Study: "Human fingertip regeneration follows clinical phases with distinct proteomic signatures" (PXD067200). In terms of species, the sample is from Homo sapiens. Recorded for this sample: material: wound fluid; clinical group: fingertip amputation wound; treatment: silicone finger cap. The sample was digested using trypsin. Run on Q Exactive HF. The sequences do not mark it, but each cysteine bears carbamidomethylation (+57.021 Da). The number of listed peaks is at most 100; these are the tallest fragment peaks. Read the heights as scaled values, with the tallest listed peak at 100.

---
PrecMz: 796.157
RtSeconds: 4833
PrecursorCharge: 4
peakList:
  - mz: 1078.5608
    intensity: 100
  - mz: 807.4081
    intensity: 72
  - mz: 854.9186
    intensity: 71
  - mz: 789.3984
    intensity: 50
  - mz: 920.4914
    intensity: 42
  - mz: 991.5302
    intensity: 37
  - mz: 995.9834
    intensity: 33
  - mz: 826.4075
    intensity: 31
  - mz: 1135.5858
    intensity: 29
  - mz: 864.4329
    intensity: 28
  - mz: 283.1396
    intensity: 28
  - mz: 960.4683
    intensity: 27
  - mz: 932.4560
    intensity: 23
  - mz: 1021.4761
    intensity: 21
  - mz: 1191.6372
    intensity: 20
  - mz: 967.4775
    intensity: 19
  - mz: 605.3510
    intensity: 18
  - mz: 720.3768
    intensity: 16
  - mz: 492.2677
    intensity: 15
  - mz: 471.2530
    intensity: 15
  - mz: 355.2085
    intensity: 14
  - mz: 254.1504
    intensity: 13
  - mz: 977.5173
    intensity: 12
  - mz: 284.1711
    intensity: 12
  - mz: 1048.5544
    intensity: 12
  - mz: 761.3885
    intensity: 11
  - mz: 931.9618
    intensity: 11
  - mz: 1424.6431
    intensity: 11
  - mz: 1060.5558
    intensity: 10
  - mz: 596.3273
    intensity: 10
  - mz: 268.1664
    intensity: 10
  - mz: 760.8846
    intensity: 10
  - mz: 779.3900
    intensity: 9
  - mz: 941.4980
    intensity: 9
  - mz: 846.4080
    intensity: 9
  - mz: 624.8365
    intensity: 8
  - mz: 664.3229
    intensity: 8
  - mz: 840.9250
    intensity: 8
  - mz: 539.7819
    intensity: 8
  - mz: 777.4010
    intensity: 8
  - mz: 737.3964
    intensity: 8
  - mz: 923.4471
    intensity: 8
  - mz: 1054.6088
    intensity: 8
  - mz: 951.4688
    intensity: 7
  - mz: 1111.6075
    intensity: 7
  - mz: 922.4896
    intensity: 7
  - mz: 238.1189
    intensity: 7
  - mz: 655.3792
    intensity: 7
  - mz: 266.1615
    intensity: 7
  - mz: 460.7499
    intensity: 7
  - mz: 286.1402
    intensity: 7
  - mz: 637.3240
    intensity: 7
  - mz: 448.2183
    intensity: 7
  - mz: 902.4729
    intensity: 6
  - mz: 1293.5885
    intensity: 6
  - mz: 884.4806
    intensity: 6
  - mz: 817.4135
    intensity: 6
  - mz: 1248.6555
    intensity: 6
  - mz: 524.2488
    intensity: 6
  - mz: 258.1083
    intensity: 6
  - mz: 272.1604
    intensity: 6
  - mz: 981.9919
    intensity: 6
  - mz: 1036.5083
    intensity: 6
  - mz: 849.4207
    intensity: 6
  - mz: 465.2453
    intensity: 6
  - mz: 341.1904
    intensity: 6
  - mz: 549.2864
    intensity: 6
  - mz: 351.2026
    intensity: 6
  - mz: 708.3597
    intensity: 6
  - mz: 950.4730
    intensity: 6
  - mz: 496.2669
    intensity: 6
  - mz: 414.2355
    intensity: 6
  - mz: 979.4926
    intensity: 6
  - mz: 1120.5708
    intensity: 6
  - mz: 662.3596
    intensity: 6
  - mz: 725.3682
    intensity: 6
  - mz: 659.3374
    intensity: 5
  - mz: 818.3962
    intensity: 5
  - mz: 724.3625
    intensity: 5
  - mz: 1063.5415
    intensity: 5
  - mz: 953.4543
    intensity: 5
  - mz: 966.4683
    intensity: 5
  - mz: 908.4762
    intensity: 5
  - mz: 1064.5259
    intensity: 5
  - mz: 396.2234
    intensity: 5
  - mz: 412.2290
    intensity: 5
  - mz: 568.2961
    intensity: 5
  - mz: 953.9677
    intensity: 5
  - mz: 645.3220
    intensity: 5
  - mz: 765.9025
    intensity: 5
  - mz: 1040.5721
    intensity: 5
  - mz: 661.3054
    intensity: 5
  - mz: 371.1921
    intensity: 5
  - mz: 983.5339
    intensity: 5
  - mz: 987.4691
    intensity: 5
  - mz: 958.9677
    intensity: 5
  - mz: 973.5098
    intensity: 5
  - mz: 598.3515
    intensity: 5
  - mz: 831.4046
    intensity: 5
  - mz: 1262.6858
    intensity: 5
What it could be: no reliable match